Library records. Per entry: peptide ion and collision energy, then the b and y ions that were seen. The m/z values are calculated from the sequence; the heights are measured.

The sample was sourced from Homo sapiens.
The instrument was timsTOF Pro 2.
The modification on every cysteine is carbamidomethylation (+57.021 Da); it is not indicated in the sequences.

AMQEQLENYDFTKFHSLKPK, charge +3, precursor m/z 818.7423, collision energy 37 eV
244.166 = 272 y2
331.143 = 761 b3
355.221 = 478 y6^2
372.261 = 272 y3
460.186 = 511 b4
485.345 = 272 y4
492.803 = 326 y8^2
543.327 = 152 y9^2
572.377 = 228 y5
588.245 = 337 b5
616.861 = 1000 y10^2
674.375 = 424 y11^2
701.329 = 120 b6
709.436 = 598 y6
755.906 = 120 y12^2
812.928 = 717 y13^2
856.504 = 109 y7
877.449 = 478 y14^2
933.991 = 120 y15^2
944.414 = 565 b8
984.599 = 641 y8
998.020 = 446 y16^2
1062.542 = 250 y17^2
1085.647 = 217 y9
1126.571 = 120 y18^2
1232.715 = 109 y10
1347.742 = 130 y11
1624.848 = 337 y13

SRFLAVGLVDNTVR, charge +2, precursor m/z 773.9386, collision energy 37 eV
489.278 = 826 y4
604.305 = 159 y5
674.398 = 1000 b6
731.420 = 145 b7
816.457 = 145 y7
873.479 = 739 y8
943.572 = 725 b9
972.547 = 435 y9
1058.599 = 652 b10
1156.668 = 652 y11
1172.642 = 609 b11
1273.690 = 768 b12
1303.737 = 913 y12

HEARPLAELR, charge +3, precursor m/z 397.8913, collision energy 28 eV
267.109 = 1000 b2
288.203 = 704 y2
463.283 = 383 y8^2
488.283 = 136 y4
698.420 = 629 y6

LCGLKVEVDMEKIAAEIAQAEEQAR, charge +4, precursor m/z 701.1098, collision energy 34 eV
274.122 = 76 b2
316.654 = 341 y5^2
331.143 = 212 b3
374.215 = 348 y3
416.201 = 250 y7^2
444.228 = 417 b4
503.257 = 1000 y4
508.262 = 333 y9^2
572.323 = 439 b5
608.302 = 402 y11^2
632.300 = 576 y5
671.391 = 174 b6
701.857 = 356 b12^2
703.337 = 576 y6
758.399 = 591 b13^2
764.410 = 76 y14^2
793.918 = 83 b14^2
800.433 = 379 b7
829.436 = 227 b15^2
831.396 = 591 y7
893.958 = 197 b16^2
894.451 = 174 y16^2
899.502 = 205 b8
902.433 = 303 y8
950.500 = 356 b17^2
986.018 = 189 b18^2
1085.566 = 303 b20^2
1145.569 = 394 b10
1274.612 = 235 b11
1402.707 = 91 b12

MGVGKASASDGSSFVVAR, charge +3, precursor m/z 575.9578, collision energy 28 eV
345.224 = 1000 y3
444.293 = 707 y4
452.713 = 333 b10^2
591.361 = 427 y5
678.393 = 387 y6
702.360 = 400 b8
765.425 = 147 y7
822.447 = 453 y8
904.419 = 160 b10
937.474 = 307 y9
961.441 = 133 b11
1024.506 = 586 y10
1182.575 = 520 y12
1253.612 = 547 y13

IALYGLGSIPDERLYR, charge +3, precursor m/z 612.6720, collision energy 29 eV
298.213 = 1000 b3
451.266 = 753 y3
474.749 = 1000 y7^2
518.297 = 384 b5
603.317 = 726 y10^2
659.859 = 137 y11^2
688.370 = 699 y12^2
736.410 = 315 y5
769.902 = 452 y13^2
826.444 = 315 y14^2
861.962 = 658 y15^2

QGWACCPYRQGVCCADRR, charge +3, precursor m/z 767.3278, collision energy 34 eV
331.220 = 1000 y2
372.167 = 479 b3
443.204 = 125 b4
497.221 = 333 y8^2
561.251 = 719 y9^2
639.301 = 427 y10^2
769.359 = 667 y12^2
964.908 = 219 y15^2
985.382 = 271 b16^2
1063.432 = 667 b17^2
1086.459 = 292 y17^2

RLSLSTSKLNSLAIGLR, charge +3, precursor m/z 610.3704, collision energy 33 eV
345.224 = 562 y3
437.261 = 112 b8^2
458.309 = 337 y4
470.309 = 281 b4
493.803 = 629 b9^2
529.346 = 303 y5
550.825 = 303 b10^2
557.341 = 449 b5
586.362 = 247 y11^2
594.341 = 989 b11^2
636.885 = 697 y12^2
642.430 = 281 y6
658.388 = 809 b6
686.401 = 742 b13^2
729.462 = 494 y7
745.420 = 461 b7
837.001 = 686 y16^2
843.505 = 764 y8
873.515 = 1000 b8
956.589 = 461 y9
986.599 = 225 b9
1171.716 = 225 y11